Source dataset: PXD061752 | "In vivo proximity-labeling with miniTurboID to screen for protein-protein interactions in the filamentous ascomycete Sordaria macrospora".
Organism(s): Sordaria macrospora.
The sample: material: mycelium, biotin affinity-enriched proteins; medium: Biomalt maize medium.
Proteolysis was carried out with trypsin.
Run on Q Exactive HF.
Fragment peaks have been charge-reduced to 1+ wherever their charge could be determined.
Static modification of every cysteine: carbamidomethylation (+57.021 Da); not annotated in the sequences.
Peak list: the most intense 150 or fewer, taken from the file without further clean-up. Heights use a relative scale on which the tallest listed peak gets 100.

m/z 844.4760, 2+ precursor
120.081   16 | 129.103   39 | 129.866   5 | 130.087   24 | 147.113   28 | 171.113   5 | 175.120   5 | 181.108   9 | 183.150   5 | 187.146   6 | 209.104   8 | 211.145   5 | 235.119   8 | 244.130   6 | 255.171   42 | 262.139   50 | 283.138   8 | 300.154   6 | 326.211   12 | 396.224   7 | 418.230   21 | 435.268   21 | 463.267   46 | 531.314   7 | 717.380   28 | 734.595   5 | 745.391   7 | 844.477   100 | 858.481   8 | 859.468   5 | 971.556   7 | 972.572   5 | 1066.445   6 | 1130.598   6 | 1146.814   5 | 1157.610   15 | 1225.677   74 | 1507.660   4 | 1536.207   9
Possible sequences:
#1 [Formyl]-LLAHPNALIGEIGVDK | fairly confident
Chemical formula: C76H126N20O23; Monoisotopic mass: 1686.9305 Da; Intensity explained: 85%; Bonds covered: 10 of 15; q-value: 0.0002; Protein: Cut9 interacting protein Scn1 (SMACR_01680, A0A8S8ZYQ2); Residues: 167-182; Precursor neutral mass: 1686.937 Da; Order taken from the database: L1-L2, P5-A7, G10-E11, G13-V14
Peak identities: 129.103 y1-H2O; 130.087 y1-NH3; 147.113 y1; 171.113 int IG; 181.108 int AH-CO; 209.104 int AH; 235.119 int HP; 244.130 y2-H2O; 255.171 b2; 262.139 y2; 283.138 int PNA; 300.154 int IGE; 326.211 b3; 396.224 int PNAL; 418.230 y4; 435.268 a4; 463.267 b4; 531.314 y5; 717.380 y7; 745.391 b7; 844.477 p++; 858.481 b8; 971.556 b9; 1225.677 y12